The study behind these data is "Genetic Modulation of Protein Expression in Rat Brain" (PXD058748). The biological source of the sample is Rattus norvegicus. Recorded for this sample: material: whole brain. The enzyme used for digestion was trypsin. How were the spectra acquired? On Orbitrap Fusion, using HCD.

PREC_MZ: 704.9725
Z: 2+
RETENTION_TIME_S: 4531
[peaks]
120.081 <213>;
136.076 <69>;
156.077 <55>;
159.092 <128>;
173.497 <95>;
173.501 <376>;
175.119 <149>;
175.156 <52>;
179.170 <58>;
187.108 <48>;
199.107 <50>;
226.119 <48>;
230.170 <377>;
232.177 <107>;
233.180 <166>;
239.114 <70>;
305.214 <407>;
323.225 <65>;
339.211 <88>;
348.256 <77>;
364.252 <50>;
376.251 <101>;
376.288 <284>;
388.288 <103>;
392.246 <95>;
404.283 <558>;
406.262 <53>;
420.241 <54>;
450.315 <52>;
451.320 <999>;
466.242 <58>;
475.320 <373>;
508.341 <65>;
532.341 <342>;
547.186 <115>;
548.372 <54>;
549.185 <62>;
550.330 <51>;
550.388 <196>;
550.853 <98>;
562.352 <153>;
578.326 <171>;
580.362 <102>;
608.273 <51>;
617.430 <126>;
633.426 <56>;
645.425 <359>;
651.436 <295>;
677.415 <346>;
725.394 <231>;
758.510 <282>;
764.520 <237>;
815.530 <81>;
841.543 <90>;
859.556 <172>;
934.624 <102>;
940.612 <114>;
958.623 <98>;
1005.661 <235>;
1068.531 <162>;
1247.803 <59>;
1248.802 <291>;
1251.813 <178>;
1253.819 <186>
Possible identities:
#1 (+304.21)-VAGILTVK(+304.21) | very high, 99%
Calculated mass: 1407.9310 Da
Precursor error: -0.4 ppm
Bond coverage: 7 of 7
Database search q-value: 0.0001
Protein's organism: Rattus norvegicus
Order not shown by the fragments: none
Annotated peaks: {"451.320": "y1", "550.388": "y2", "651.436": "y3", "764.520": "y4", "934.624": "y6", "1005.661": "y7", "404.283": "b1", "475.320": "b2", "532.341": "b3", "645.425": "b4", "758.510": "b5", "859.556": "b6", "958.623": "b7", "633.426": "y3-H2O", "841.543": "b6-H2O", "940.612": "b7-H2O", "376.288": "a1", "617.430": "a4", "305.214": "whole tag"}